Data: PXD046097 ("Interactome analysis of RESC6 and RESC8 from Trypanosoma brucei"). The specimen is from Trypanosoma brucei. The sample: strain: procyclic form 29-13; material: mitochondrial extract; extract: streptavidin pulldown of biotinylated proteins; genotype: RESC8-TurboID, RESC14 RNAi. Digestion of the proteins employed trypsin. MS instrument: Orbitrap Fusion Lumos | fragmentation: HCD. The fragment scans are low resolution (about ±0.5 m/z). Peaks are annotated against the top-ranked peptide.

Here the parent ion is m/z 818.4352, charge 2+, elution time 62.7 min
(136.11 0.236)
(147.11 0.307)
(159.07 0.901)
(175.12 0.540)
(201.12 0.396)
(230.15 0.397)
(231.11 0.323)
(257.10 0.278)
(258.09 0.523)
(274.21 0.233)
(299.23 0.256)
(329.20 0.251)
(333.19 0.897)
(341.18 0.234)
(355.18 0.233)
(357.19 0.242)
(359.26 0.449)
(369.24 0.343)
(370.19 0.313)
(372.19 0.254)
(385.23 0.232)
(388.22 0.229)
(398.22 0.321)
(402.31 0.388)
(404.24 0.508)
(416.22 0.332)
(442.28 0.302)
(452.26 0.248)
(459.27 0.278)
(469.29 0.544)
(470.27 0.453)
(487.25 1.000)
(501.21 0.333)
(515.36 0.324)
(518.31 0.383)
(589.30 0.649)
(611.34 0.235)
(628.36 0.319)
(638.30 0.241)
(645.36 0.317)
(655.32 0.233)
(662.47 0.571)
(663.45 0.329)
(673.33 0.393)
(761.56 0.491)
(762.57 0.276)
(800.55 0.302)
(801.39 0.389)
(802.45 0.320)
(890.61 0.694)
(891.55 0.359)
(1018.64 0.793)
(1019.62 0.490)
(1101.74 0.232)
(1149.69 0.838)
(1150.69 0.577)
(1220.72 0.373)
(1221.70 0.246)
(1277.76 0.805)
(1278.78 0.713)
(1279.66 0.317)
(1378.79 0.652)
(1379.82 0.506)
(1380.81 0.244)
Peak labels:
* 175.12 = y1
* 274.21 = y2
* 402.31 = y3
* 515.36 = y4
* 662.47 = y5
* 761.56 = y6
* 890.61 = y7
* 1018.64 = y8
* 1149.69 = y9
* 1220.72 = y10
* 1277.76 = y11
* 1378.79 = y12
* 159.07 = b2
* 258.09 = b3
* 359.26 = b4
* 416.22 = b5
* 487.25 = b6
* 385.23 = y3-NH3
* 341.18 = b4-H2O
* 398.22 = b5-H2O
* 469.29 = b6-H2O
* 230.15 = a3
* 388.22 = a5
* 459.27 = a6
* 762.57 = y6 isotope
* 891.55 = y7 isotope
* 1019.62 = y8 isotope
* 1150.69 = y9 isotope
* 1221.70 = y10 isotope
* 1278.78 = y11 isotope
* 1379.82 = y12 isotope
Hits:
- SAVTGAMQEVFLQVR | firm, 99%
Mods: none | Formula: C71H118N20O22S | Matched intensity: 58% | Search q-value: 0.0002 | Source protein: Uncharacterized protein (Tb11.02.0800, Q386I2) | Protein positions: 775-789